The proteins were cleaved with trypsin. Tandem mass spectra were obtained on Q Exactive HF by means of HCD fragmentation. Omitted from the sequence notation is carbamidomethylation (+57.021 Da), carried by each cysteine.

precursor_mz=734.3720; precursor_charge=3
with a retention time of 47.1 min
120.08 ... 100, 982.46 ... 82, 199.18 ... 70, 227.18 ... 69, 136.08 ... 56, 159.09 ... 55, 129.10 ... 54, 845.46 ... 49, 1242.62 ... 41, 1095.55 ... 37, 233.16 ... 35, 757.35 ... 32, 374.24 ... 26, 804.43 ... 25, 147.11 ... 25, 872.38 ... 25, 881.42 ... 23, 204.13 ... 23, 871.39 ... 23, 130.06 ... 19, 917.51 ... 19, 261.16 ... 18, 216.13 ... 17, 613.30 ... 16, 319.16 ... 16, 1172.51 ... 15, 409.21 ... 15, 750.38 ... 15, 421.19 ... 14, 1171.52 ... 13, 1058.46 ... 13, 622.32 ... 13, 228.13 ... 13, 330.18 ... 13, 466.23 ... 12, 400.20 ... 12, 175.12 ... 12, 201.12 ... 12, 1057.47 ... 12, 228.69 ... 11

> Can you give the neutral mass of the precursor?
2200.094 Da, obtained as 3 × (m/z − 1.00728).

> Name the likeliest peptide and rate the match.
SKNPLTYIINWNGSFFDGK - 0.99

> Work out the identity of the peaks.
120.08 is imm(F), 129.10 is y1-H2O, 136.08 is imm(Y), 147.11 is y1, 159.09 is imm(W), 204.13 is y2, 216.13 is b2, 319.16 is y3, 330.18 is b3, 466.23 is y4, 613.30 is y5, 757.35 is y7, 804.43 is b7, 871.39 is y8, 917.51 is b8, 1057.47 is y9, 1171.52 is y10, 1172.51 is y10 isotope

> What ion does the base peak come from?
The ion observed at m/z 120.08 is imm(F). It represents the immonium ion of phenylalanine.

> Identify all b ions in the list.
b2, b3, b7 and b8.

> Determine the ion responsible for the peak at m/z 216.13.
Identity of m/z 216.13: b2 - the first 2 residues (SK), charge 1+.